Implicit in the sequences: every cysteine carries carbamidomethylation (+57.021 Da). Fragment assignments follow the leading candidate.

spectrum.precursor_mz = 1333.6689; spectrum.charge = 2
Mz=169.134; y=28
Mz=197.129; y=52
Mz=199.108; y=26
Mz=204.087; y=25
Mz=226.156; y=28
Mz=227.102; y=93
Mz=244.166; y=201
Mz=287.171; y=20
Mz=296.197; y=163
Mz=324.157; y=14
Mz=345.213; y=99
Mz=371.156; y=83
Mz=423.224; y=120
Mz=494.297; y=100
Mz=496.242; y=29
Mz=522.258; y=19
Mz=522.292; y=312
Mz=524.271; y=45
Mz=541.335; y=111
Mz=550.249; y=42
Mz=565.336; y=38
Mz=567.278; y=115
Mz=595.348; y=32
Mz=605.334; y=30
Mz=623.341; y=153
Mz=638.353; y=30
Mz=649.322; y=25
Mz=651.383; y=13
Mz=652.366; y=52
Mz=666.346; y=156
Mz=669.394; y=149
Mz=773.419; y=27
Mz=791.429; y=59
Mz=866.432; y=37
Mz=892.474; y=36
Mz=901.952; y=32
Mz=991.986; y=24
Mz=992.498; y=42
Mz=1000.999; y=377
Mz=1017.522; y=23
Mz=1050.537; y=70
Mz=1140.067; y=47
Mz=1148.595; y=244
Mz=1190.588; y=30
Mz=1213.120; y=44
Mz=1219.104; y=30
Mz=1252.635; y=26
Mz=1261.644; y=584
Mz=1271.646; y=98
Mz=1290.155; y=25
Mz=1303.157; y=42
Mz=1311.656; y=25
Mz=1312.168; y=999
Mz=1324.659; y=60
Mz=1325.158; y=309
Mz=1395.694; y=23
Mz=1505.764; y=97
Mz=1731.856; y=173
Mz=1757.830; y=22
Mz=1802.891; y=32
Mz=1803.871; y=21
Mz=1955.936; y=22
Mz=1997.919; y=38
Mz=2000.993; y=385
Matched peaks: 244.166 -> y2 +PK; 345.213 -> y3 +T; 541.335 -> y5 +PV; 669.394 -> y6 +Q; 1271.646 -> y12; 1505.764 -> y14 +PH; 1731.856 -> y16 +PE; 866.432 -> y16^2; 1802.891 -> y17 +A; 901.952 -> y17^2; 2000.993 -> y19 +PT; 1000.999 -> y19^2; 1050.537 -> y20^2 +V; 1148.595 -> y22^2 +PV; 1213.120 -> y23^2 +E; 1261.644 -> y24^2 +P; 371.156 -> b3 +(carb)-TPE; 567.278 -> b5 +PV; 666.346 -> b6 +V; 1395.694 -> b13; 226.156 -> y2-H2O; 651.383 -> y6-H2O; 652.366 -> y6-NH3; 991.986 -> y19-H2O^2; 1252.635 -> y24-H2O^2; 638.353 -> a6; 1324.659 -> precursor-H2O^2; 1325.158 -> precursor-NH3^2; 169.134 -> internal-PV-CO; 197.129 -> internal-PV; 199.108 -> internal-PT; 227.102 -> internal-PE; 296.197 -> internal-PVV; 324.157 -> internal-PEP; 423.224 -> internal-PEPV; 494.297 -> internal-PVVPT; 496.242 -> internal-PTAPE; 522.292 -> internal-PEPVV; 565.336 -> internal-PVVPTA
Top candidate: (carb)-TPEPVVPTAPEPHPTTSTDQPVTPK
Confidence: confident, 99%
Theoretical neutral mass: 2665.3235 Da
Mass error: -0.1 ppm
Matched intensity: 71%
Backbone bonds with an ion: 13 of 24
From protein: Mediator of DNA damage checkpoint protein 1 (MDC1, Q14676)
Residues: 1608-1632
Protein's organism: Homo sapiens
Observed mass: 2665.323 Da
Order taken from the database: P4-V5, P7-T8, P10-E11, P12-H13, P14-D19, P21-V22, P24-K25

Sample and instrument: This sample is of Homo sapiens origin. Experimental condition: material: cells; strain: 143B.TK- and its rho0 derivative (mixed); method: SILAC labelling, Q Exactive; silac mix: rho0 cells versus parental 143B.TK- cells. Enzymatic digestion was performed using trypsin. The data were collected using HCD fragmentation.